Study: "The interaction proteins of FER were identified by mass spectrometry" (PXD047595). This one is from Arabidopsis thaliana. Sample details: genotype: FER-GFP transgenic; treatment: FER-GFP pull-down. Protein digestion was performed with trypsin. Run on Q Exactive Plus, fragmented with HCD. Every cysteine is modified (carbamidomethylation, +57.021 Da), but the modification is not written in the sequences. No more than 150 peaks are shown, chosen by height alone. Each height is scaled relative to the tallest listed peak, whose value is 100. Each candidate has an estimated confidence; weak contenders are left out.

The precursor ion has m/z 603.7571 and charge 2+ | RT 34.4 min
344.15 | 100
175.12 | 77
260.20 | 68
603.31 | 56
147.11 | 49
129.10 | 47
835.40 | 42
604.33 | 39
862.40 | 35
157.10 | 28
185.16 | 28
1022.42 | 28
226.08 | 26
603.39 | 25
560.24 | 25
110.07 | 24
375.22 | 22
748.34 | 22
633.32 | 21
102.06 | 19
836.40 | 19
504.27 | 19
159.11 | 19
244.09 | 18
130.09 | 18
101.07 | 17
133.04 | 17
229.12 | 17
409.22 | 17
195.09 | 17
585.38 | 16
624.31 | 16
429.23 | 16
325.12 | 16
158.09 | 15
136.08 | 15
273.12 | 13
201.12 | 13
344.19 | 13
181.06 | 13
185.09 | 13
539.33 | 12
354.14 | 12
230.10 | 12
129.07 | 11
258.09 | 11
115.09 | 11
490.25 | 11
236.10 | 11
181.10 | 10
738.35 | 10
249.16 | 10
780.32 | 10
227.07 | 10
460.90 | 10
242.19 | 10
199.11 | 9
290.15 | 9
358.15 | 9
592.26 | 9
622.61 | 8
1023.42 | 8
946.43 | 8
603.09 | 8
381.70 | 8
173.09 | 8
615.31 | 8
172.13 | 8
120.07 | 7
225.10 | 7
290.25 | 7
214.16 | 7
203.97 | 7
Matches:
* SPCNDETLDR, almost certain
Modified residues: only the fixed ones; Calculated monoisotopic mass: 1205.4983 Da; Bond coverage: 8 of 9; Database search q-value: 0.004; Order taken from the database: T7-L8
Fragment assignments: 102.06 = imm(E) | 133.04 = imm(C(cam)) | 157.10 = a2 | 158.09 = y1-17 | 175.12 = y1 | 185.09 = b2 | 273.12 = y2-17 | 290.15 = y2 | 504.27 = y4 | 560.24 = y9^2 | 615.31 = y5-18 | 633.32 = y5 | 748.34 = y6 | 862.40 = y7 | 1022.42 = y8 | 1023.42 = y8 M+1